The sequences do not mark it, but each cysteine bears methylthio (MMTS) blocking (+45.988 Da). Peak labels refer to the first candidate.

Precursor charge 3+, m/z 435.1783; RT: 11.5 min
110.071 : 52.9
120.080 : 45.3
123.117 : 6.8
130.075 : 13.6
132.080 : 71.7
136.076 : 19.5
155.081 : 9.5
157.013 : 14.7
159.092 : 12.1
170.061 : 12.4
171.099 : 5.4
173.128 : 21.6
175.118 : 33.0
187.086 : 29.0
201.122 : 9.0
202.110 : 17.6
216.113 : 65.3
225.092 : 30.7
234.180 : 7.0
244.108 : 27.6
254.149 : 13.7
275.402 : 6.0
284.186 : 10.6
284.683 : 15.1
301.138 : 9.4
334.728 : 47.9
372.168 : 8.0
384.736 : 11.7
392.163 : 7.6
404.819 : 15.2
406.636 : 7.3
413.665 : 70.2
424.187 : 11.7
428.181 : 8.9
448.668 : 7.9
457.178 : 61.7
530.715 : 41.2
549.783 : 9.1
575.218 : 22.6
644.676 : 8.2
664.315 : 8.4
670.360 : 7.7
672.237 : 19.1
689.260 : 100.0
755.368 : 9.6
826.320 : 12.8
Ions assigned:
| m/z | ion |
|---|---|
| 175.118 | y1 +R |
| 575.218 | y4 +CNH |
| 689.260 | y5 +N |
| 826.320 | y6 +H |
| 413.665 | y6^2 |
| 457.178 | y7^2 +S |
| 530.715 | y8^2 +F |
| 244.108 | b2 +GW |
| 672.237 | y5-NH3 |
| 448.668 | y7-NH3^2 |
| 216.113 | a2 |
| 372.168 | internal-FSH |
| 110.071 | imm H |
| 120.080 | imm F |
| 159.092 | imm W |
Sequence: GWFSHNCNHR
Match probability: 0.99
Other contenders: nothing close
Formula: C55H74N20O14S2
Precursor error: -0.3 ppm
Bonds covered: 6 of 9
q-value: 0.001
Protein match: Scavenger receptor cysteine-rich domain-containing protein DMBT1 (DMBT1, Q9UGM3)
Protein positions: 1969-1978
Protein's organism: Homo sapiens
Observed mass: 1302.513 Da
Residues whose order the peaks leave open: G1-W2, C7-H9

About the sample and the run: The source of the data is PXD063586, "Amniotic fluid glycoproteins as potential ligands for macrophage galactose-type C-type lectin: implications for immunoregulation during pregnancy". The sample was sourced from Homo sapiens. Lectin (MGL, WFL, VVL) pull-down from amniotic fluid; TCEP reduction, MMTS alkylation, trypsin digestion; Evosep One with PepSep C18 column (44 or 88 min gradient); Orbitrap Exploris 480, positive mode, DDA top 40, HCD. Recorded for this sample: material: amniotic fluid. For digestion, trypsin was used. Acquisition was done on Orbitrap Exploris 480.